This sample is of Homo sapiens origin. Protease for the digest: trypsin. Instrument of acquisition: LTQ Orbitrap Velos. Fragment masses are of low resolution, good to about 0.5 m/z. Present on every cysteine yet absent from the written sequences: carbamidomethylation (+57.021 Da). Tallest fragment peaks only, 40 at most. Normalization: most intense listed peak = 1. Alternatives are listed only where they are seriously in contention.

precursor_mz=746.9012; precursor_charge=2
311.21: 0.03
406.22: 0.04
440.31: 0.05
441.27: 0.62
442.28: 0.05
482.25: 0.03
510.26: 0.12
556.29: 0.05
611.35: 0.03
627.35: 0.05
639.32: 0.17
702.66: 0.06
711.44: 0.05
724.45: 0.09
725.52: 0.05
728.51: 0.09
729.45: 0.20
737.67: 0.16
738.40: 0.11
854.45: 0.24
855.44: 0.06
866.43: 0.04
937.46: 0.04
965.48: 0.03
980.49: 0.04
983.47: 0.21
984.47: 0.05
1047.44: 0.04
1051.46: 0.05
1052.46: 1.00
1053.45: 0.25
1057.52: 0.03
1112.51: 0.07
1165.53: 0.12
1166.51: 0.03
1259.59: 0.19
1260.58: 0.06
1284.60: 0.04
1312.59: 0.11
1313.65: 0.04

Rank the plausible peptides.
AR(+6.02)FEELNADLFR(+6.02) (99%)

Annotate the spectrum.
y(2)-NH3	311.21
y(3)	441.27
y(3) M+1	442.28
a(4)	482.25
b(4)	510.26
y(4)	556.29
a(5)	611.35
y(5)	627.35
b(5)	639.32
y(11)++	711.44
a(6) or y(6)-NH3	724.45
prec-H2O++	737.67
y(7)	854.45
y(7) M+1	855.44
b(7)	866.43
b(8)	937.46
y(8)-H2O	965.48
y(8)	983.47
y(8) M+1	984.47
b(9)	1052.46
b(9) M+1	1053.45
y(9)	1112.51
b(10)	1165.53
b(10) M+1	1166.51
y(10)	1259.59
y(10) M+1	1260.58
a(11)	1284.60
b(11)	1312.59
b(11) M+1	1313.65